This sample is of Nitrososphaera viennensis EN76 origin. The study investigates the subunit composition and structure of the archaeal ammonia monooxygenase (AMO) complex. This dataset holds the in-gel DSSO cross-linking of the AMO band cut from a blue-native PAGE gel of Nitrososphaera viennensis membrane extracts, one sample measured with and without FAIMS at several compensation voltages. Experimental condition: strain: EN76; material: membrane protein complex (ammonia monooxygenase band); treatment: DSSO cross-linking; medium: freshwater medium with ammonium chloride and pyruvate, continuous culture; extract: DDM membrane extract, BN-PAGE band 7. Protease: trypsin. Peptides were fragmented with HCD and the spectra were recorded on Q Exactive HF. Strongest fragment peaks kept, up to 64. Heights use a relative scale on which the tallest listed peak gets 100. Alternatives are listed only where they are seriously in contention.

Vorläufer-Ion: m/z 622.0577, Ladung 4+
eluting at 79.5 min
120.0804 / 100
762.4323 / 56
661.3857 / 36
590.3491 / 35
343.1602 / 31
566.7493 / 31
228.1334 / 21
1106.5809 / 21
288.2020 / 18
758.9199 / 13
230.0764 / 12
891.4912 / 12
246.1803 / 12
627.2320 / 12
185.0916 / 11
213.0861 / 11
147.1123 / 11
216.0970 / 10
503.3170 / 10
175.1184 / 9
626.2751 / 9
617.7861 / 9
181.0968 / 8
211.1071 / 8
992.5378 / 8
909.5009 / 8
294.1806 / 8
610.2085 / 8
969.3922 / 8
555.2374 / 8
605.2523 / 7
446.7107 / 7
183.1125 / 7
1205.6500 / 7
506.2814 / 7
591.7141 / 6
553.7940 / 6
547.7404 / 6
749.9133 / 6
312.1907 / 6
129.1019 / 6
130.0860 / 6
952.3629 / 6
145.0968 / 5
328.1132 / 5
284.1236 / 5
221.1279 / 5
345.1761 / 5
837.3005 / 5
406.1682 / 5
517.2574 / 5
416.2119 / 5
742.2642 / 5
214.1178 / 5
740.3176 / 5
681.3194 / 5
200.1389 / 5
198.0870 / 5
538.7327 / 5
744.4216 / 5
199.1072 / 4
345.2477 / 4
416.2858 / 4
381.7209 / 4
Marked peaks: 147.1123 [y1]; 246.1803 [y2]; 345.2477 [y3]; 416.2858 [y4]; 503.3170 [y5]; 590.3491 [y6]; 661.3857 [y7]; 762.4323 [y8]; 381.7209 [y8++]; 909.5009 [y9]; 992.5378 [y10]; 1106.5809 [y11]; 553.7940 [y11++]; 1205.6500 [y12]; 758.9199 [y15++]; 228.1334 [b2]; 343.1602 [b3]; 555.2374 [b5]; 626.2751 [b6]; 740.3176 [b7]; 969.3922 [b9]; 129.1019 [y1-H2O]; 130.0860 [y1-NH3]; 744.4216 [y8-H2O]; 891.4912 [y9-H2O]; 749.9133 [y15-H2O++]; 211.1071 [b2-NH3]; 952.3629 [b9-NH3]; 200.1389 [a2]; 181.0968 [int PT-H2O]; 185.0916 [int DP-CO]; 198.0870 [int NT[Dehydrated]]; 199.1072 [int PT]; 213.0861 [int DP]; 214.1178 [int VN]; 230.0764 [int ND]; 284.1236 [int PDA]; 294.1806 [int PTL-H2O]; 312.1907 [int PTL]; 328.1132 [int DPD]; 345.1761 [int SSAV]; 627.2320 [int PDANND]; 120.0804 [imm(F)]
Proposed sequence: INDPDANNDPTLVNT[Dehydrated]FTASSAVVK (confidence 0.85); else something else (confidence 0.15)
PTMs: dehydration on T15
Calculated monoisotopic mass: 2484.2132 Da
Precursor mass error: -4.6 ppm
Share of listed intensity explained: 77%
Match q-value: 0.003
Measured neutral mass: 2484.202 Da
Residues the ladder does not order: I1-N2, P4-D5, N8-D9, P10-L12